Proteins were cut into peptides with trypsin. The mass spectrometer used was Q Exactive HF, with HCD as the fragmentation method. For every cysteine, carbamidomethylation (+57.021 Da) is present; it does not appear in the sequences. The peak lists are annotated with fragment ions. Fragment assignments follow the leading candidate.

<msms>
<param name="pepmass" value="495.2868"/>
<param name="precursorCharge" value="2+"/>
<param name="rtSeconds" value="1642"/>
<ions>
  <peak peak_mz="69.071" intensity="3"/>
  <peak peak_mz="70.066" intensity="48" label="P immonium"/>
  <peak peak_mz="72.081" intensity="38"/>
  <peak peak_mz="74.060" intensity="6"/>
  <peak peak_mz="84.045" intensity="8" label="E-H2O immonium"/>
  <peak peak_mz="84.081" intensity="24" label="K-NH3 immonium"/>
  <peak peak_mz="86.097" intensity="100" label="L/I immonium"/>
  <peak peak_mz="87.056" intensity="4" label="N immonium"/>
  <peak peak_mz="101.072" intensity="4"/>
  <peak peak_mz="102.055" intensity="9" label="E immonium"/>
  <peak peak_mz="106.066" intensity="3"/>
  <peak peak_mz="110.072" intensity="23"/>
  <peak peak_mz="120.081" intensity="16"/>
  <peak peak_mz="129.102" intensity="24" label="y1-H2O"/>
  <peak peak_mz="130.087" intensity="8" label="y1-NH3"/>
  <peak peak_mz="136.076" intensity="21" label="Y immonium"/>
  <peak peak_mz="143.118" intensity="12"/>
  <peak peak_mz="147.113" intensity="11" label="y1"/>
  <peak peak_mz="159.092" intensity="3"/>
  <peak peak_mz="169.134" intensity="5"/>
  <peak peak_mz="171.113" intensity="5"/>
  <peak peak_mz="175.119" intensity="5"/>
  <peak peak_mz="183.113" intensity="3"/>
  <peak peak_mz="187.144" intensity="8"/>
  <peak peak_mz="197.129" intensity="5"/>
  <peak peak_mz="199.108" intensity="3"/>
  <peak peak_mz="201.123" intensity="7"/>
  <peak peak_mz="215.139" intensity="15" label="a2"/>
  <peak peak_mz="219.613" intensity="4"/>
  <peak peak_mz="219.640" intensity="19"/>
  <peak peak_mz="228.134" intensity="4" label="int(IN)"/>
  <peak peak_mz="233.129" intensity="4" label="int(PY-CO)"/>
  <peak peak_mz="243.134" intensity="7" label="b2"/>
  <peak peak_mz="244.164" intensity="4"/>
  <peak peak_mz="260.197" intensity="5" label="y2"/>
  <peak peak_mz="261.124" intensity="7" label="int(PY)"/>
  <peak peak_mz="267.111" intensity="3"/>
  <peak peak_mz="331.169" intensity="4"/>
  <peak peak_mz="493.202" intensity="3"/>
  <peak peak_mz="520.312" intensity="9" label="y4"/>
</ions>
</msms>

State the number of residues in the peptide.
Peptide length = 8 residues.

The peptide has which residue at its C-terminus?
Lysine (K).

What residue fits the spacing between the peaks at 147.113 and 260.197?
With a residue mass of 113.084, leucine or isoleucine (L/I) matches the gap of 113.084.

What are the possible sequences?
  LEINPYLK | 0.95

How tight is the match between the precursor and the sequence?
The theoretical value, m/z 495.2869, yields a relative error of -0.3 ppm.

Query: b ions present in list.
b2.

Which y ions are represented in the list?
y1, y2 and y4.